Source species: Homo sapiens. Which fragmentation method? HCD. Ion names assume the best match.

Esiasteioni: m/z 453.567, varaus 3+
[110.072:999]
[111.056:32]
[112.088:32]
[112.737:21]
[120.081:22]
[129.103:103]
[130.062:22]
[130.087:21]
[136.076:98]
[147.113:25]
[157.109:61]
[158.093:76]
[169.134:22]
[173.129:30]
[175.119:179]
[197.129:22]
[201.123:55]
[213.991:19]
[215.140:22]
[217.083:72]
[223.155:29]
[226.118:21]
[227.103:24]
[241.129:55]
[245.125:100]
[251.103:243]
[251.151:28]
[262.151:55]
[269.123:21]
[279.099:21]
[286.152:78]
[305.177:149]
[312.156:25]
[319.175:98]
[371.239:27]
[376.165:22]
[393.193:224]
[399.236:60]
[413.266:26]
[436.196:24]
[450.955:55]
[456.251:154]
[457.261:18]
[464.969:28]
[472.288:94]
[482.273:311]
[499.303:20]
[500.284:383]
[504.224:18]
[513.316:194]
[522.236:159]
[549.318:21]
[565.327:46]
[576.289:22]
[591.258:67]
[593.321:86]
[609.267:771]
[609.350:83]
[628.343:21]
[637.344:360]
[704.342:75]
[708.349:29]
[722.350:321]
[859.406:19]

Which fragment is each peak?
[(110.072, "immonium H"), (112.088, "immonium R-NH3"), (157.109, "y1-H2O"), (158.093, "y1-NH3"), (173.129, "LS-CO internal"), (175.119, "y1"), (197.129, "LT-H2O internal"), (201.123, "LS internal"), (215.140, "LT internal"), (217.083, "SE internal"), (223.155, "HL-CO internal"), (245.125, "y2-NH3"), (251.151, "HL internal"), (262.151, "y2"), (269.123, "b2-NH3"), (286.152, "b2"), (319.175, "b5++"), (371.239, "a3"), (376.165, "y3-NH3"), (393.193, "y3"), (399.236, "b3"), (472.288, "a4"), (482.273, "b4-H2O"), (500.284, "b4"), (504.224, "y4-H2O"), (522.236, "y4"), (591.258, "y5-H2O"), (609.267, "y5"), (609.350, "a5"), (637.344, "b5"), (704.342, "y6-H2O"), (722.350, "y6"), (859.406, "y7")]

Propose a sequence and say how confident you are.
RELTHLSEMSR
Probability: 99%